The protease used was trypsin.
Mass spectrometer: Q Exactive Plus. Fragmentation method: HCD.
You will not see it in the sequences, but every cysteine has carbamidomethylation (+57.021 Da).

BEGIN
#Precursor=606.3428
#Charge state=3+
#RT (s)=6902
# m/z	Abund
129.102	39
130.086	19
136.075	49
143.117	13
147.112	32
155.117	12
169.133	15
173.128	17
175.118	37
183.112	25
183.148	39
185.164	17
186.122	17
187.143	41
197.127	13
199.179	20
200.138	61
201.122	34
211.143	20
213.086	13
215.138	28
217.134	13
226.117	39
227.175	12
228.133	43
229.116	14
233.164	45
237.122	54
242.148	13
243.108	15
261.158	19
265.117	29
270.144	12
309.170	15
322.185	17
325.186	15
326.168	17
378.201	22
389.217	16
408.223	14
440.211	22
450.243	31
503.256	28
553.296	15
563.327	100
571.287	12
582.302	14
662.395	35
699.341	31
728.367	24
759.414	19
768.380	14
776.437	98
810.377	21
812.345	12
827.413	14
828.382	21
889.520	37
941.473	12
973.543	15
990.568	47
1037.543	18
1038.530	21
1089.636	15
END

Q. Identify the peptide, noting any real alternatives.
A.
#1 FLQNPQVTLNVLQFR - 0.99

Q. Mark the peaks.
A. [(175.118, "y1"), (233.164, "a2"), (261.158, "b2"), (322.185, "y2"), (325.186, "internal PQV"), (389.217, "b3"), (450.243, "y3"), (503.256, "b4"), (563.327, "y4"), (582.302, "b5-H2O"), (662.395, "y5"), (728.367, "b6"), (759.414, "y6-NH3"), (776.437, "y6"), (889.520, "y7"), (973.543, "y8-NH3"), (990.568, "y8"), (1089.636, "y9")]

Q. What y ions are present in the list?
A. y1, y2, y3, y4, y5, y6, y7, y8 and y9.